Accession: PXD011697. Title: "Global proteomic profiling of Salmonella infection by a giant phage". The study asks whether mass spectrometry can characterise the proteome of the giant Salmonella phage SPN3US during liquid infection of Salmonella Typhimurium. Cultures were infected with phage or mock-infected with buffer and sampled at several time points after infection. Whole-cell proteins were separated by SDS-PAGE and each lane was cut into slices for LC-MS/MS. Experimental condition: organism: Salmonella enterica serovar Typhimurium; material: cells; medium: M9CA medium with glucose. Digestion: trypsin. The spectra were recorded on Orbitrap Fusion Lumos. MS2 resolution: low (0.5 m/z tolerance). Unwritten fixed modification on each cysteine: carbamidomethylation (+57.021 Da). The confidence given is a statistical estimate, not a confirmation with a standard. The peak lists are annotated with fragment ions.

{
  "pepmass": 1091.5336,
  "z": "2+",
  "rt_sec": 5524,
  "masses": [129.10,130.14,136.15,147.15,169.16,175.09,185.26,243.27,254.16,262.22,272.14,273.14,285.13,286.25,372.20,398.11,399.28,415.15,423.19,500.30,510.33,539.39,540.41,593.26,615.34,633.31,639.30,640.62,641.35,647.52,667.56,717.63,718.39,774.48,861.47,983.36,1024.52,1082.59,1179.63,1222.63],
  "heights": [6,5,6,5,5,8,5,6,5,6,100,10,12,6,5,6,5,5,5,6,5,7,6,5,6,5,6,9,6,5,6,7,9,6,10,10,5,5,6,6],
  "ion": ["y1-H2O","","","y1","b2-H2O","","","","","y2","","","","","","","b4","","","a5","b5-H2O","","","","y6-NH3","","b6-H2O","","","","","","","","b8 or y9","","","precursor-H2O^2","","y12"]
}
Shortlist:
* Q(+0.98)GVLEEFGVTM(+15.99)IGATADAIDK	35%
* QGVLEEFGVTM(+15.99)IGATADAIDK with an M+1 precursor	25%
The extra dalton could be deamidation or an isotope peak.
Neutral mass: 2181.053 Da